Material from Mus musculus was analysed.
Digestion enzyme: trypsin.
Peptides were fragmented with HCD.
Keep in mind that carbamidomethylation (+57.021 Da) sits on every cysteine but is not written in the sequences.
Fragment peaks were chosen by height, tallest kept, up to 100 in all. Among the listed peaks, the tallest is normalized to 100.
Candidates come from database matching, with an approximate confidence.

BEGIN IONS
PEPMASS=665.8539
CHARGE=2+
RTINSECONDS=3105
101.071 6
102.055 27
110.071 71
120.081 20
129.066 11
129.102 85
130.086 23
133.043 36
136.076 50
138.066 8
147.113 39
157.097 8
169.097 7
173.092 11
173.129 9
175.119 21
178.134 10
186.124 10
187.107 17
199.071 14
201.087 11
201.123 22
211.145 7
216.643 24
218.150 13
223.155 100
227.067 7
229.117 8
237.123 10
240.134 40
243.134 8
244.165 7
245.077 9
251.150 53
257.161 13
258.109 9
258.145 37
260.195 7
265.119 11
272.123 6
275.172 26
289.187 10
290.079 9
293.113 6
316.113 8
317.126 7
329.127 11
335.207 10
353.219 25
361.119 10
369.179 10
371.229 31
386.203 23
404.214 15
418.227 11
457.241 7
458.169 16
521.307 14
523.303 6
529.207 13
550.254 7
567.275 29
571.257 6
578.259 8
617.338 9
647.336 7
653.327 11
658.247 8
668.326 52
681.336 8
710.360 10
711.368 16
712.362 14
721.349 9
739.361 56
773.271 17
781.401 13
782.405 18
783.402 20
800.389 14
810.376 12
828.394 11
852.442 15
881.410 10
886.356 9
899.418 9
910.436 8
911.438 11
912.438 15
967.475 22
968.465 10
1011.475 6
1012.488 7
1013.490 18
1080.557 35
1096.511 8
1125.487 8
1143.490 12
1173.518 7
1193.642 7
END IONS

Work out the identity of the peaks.
147.11	y1 +K
218.15	y2 +A
289.19	y3 +A
418.23	y4 +E
1080.56	y10
1193.64	y11 +I
251.15	b2 +HI
653.33	b6
800.39	b7 +F
457.24	b8++ +L
129.10	y1-H2O
130.09	y1-NH3
201.12	y2-NH3
223.16	a2
272.12	EAA internal
102.06	imm. E
110.07	imm. H
120.08	imm. F

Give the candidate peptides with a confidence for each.
  HISDTVFLEAAK (0.99)
Probable second peptide in the scan: EKLPACEAEDLATYEQK, 3+, precursor 665.65. Ions: b2 258.15, y2 275.17, b3 371.23, y3 404.21, y4 567.28, y5 668.33, y6 739.36, b7 828.39, y7 852.44, y8 967.48, y9 1096.51, b10 1143.49